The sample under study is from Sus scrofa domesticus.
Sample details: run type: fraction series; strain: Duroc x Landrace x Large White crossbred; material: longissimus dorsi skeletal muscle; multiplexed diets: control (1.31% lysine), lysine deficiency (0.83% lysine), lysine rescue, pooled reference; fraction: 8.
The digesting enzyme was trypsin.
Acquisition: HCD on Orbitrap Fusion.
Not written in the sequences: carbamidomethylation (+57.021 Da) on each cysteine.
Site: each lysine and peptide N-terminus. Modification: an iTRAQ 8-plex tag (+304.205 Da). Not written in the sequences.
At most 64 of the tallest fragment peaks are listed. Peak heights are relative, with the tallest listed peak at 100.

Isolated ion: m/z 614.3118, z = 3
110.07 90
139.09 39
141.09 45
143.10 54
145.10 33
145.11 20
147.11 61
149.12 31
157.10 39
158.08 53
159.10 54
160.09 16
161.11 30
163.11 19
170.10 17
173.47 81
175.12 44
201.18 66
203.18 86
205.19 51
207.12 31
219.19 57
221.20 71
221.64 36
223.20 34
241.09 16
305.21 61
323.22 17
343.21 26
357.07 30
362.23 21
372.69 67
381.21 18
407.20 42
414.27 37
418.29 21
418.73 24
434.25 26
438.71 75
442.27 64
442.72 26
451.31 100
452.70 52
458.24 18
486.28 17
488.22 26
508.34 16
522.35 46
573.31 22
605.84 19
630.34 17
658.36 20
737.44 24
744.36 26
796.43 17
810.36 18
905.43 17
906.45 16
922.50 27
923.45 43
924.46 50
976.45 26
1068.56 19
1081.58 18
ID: HMGNCAENTAK, high
Monoisotopic mass: 1839.9181 Da
Precursor error: -2.5 ppm
Matched intensity: 25%
Cleavages seen: 9 of 10
From protein: Acetyl-CoA acetyltransferase, mitochondrial (ACAT1, A0A4X1UYA3)
Protein positions: 239-249
Termini: one end was not made by the enzyme
Order taken from the database: N8-T9
Assigned peaks: {"imm(H)": 110.07, "b1 2+": 221.64, "b4 2+": 372.69, "a1": 414.27, "b1": 442.27, "y1": 451.31, "b5 2+": 452.70, "b6 2+": 488.22, "y2": 522.35, "b2": 573.31, "b3": 630.34, "y4": 737.44, "b4": 744.36}